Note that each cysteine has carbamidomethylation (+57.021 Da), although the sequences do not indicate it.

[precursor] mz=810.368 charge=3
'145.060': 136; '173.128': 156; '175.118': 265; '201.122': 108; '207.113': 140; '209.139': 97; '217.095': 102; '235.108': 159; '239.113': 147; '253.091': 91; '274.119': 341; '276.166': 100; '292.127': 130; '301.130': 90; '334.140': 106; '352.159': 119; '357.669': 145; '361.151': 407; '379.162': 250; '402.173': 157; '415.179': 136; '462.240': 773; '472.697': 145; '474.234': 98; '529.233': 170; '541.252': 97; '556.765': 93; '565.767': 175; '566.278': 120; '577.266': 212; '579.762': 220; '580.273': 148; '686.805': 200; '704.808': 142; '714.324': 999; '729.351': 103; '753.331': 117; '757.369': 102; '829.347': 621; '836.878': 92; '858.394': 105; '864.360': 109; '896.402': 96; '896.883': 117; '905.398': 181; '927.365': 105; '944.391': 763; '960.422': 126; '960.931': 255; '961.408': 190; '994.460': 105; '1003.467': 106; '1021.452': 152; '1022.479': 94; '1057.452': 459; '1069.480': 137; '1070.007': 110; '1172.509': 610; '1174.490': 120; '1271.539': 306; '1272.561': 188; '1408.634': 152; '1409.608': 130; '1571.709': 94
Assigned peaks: 145.060 [b2], 173.128 [int(SI-CO)], 175.118 [y1], 201.122 [int(SI)], 207.113 [int(SF-CO)], 217.095 [int(SF-H2O)], 235.108 [int(SF)], 239.113 [int(HT)], 253.091 [int(DH)], 274.119 [b3-H2O], 276.166 [y2], 292.127 [b3], 352.159 [int(HVD)], 357.669 [y5 2+], 361.151 [b4-H2O], 379.162 [b4], 402.173 [int(HTY)], 415.179 [y6 2+], 462.240 [y3], 472.697 [y7 2+], 474.234 [b5-H2O], 529.233 [y8 2+], 577.266 [y4], 579.762 [b10 2+], 686.805 [b12 2+], 704.808 [y11 2+], 714.324 [y5], 757.369 [b7], 829.347 [y6], 836.878 [y13 2+], 858.394 [b8], 896.402 [y14-H2O 2+], 896.883 [y14-NH3 2+], 905.398 [y14 2+], 927.365 [y7-NH3], 944.391 [y7], 960.422 [y15-H2O 2+], 960.931 [y15-NH3 2+], 1003.467 [b9-H2O], 1021.452 [b9], 1057.452 [y8], 1069.480 [y17 2+], 1172.509 [y9], 1271.539 [y10], 1408.634 [y11], 1571.709 [y12]
Peptide: GSFSIQHTYHVDIN(deam)DHDWTR
Est. probability: 99%
Lower-ranked matches: none
Molecular formula: C107H149N31O35
Theoretical neutral mass: 2428.0832 Da
Share of listed intensity explained: 83%
Bonds covered: 17 of 19
Protein's organism: Homo sapiens

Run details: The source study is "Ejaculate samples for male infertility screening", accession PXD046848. organism=Homo sapiens. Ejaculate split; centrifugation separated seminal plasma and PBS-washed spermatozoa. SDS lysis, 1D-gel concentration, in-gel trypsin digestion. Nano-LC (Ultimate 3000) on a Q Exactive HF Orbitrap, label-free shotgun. Sample details: material: seminal plasma; clinical group: healthy normozoospermic fertile. For digestion, trypsin was used. Note that the instrument was Q Exactive HF.